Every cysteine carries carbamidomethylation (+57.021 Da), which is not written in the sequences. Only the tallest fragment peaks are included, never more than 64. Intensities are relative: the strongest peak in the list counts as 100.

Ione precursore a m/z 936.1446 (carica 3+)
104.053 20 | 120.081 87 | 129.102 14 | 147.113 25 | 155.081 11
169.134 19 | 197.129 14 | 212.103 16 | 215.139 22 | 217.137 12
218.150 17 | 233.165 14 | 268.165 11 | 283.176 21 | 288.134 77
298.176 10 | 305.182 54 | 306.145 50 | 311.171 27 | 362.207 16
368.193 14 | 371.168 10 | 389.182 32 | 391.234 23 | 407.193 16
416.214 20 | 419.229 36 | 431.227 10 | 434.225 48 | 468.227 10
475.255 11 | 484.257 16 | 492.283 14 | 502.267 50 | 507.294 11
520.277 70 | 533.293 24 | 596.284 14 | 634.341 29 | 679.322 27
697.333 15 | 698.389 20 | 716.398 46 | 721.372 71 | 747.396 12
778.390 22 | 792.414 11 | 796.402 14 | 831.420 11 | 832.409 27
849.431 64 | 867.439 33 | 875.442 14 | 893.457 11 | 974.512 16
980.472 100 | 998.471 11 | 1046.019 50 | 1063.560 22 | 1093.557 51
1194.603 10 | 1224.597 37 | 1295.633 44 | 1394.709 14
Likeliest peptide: ASFITPVPGGVGPMTVAMLMQSTVESAK - 99%
Mods: none
Molecular formula: C123H204N30O38S3
Calculated mass: 2805.4115 Da
Matched intensity: 78%
Bonds covered: 17 of 27
Source protein: C-1-tetrahydrofolate synthase, cytoplasmic (MTHFD1, P11586)
Protein positions: 265-292
Organism: Homo sapiens
Neutral mass: 2805.412 Da
Peaks accounted for: 104.05 (M immonium) | 120.08 (F immonium) | 129.10 (y1-H2O) | 147.11 (y1) | 155.08 (internal-PG) | 169.13 (internal-PV-CO) | 197.13 (internal-PV) | 212.10 (internal-PGG) | 215.14 (internal-IT) | 218.15 (y2) | 288.13 (b3-H2O) | 298.18 (internal-TPV) | 305.18 (y3) | 306.15 (b3) | 311.17 (internal-VPGG) | 362.21 (internal-FIT) | 368.19 (internal-PGGVG) | 391.23 (a4) | 416.21 (y4-H2O) | 419.23 (b4) | 434.23 (y4) | 492.28 (a5) | 502.27 (b5-H2O) | 507.29 (internal-PVPGGV) | 520.28 (b5) | 533.29 (y5) | 634.34 (y6) | 698.39 (b7-H2O) | 716.40 (b7) | 721.37 (y7) | 831.42 (y8-H2O) | 832.41 (y8-NH3) | 849.43 (y8) | 980.47 (y9) | 1046.02 (y21²⁺) | 1093.56 (y10) | 1194.60 (y24²⁺) | 1224.60 (y11) | 1295.63 (y12) | 1394.71 (y13)

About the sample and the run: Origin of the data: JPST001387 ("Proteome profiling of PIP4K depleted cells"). Organism(s): Homo sapiens. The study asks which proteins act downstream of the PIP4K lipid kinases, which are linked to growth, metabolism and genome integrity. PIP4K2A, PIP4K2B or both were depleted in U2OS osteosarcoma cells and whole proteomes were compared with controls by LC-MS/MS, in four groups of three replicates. Sample details: strain: U2OS; material: cells. Enzyme: trypsin. MS used: Q Exactive.